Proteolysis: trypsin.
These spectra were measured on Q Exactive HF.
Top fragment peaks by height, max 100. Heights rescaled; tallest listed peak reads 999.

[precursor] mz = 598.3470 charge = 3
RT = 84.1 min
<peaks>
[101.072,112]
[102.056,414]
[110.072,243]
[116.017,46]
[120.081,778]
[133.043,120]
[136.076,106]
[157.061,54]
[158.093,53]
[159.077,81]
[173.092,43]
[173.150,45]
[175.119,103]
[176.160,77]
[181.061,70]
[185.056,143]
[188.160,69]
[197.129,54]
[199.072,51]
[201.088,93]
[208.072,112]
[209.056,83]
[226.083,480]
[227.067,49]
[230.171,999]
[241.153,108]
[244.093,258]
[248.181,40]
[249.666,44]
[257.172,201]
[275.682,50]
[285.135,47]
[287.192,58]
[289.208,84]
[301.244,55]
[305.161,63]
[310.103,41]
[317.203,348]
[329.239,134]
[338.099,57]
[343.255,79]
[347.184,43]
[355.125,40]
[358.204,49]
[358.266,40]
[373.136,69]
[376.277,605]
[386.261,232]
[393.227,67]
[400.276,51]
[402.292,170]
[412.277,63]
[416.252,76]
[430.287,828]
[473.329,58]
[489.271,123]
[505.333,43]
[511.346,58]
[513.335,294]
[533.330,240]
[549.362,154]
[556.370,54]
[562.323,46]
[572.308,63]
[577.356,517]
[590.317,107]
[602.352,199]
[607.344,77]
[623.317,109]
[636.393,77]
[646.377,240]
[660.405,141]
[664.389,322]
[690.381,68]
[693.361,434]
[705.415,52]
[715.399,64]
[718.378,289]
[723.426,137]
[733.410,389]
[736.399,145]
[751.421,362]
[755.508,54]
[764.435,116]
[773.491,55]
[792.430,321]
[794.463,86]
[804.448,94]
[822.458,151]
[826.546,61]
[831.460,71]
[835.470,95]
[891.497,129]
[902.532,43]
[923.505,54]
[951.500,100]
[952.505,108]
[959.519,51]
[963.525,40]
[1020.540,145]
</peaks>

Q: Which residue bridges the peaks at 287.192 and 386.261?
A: Between the peaks lies a gap of 99.069, matching valine (V), for which the residue mass is 99.068.

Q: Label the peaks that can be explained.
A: {"230.171": "tag ion", "120.081": "Imm-F", "376.277": "y1+", "693.361": "b4+", "102.056": "Imm-E", "792.430": "b5+", "513.335": "y2+", "110.072": "Imm-H", "533.330": "b3+", "386.261": "b2+", "257.172": "y2++", "1020.540": "b7+", "660.405": "y3+", "891.497": "b6+", "489.271": "int(VEIF)", "133.043": "Imm-C(cam)", "764.435": "a5+", "287.192": "b1+", "773.491": "y4+", "902.532": "y5+", "505.333": "a3+", "358.266": "a2+"}

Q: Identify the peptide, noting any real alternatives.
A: (tmt)-GVFC(cam)VVEIFHK(tmt)
ID confidence: secure, 99%

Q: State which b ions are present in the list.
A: b1, b2, b3, b4, b5, b6 and b7.

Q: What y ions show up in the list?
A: y1, y2, y3, y4 and y5.

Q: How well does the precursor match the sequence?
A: The error is +4.5 ppm, given a calculated m/z of 598.3443.